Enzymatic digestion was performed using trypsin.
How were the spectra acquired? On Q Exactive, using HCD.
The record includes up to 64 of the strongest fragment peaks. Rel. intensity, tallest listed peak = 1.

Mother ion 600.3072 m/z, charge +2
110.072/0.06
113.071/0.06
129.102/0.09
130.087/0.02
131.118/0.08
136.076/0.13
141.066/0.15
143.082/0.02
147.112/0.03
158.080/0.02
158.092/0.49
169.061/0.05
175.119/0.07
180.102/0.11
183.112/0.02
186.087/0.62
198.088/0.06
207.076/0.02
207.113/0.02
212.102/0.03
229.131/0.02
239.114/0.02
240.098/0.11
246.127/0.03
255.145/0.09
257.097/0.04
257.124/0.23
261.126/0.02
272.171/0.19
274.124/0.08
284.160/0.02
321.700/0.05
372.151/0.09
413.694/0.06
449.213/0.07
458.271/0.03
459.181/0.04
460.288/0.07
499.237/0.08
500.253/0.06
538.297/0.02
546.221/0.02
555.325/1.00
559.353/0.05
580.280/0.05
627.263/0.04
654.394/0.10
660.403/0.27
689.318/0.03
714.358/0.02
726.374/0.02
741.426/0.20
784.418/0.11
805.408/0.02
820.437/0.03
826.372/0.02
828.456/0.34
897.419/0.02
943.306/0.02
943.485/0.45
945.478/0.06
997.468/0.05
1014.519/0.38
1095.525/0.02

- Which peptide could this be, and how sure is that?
  NAADSSVPSVPR (0.99)

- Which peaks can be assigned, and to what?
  [(143.082, "internal AA"), (158.092, "a2"), (169.061, "b2-NH3"), (175.119, "y1"), (186.087, "b2"), (229.131, "a3"), (239.114, "b3-H2O"), (240.098, "b3-NH3"), (255.145, "y2-NH3"), (257.124, "b3"), (272.171, "y2"), (284.160, "internal SVP"), (372.151, "b4"), (458.271, "y4"), (459.181, "b5"), (538.297, "y5-NH3"), (555.325, "y5"), (654.394, "y6"), (741.426, "y7"), (828.456, "y8"), (943.485, "y9"), (1014.519, "y10")]

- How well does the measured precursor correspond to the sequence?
  Theoretical m/z 600.3044; mass error +4.7 ppm.

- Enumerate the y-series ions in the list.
  y1, y2, y4, y5, y6, y7, y8, y9 and y10.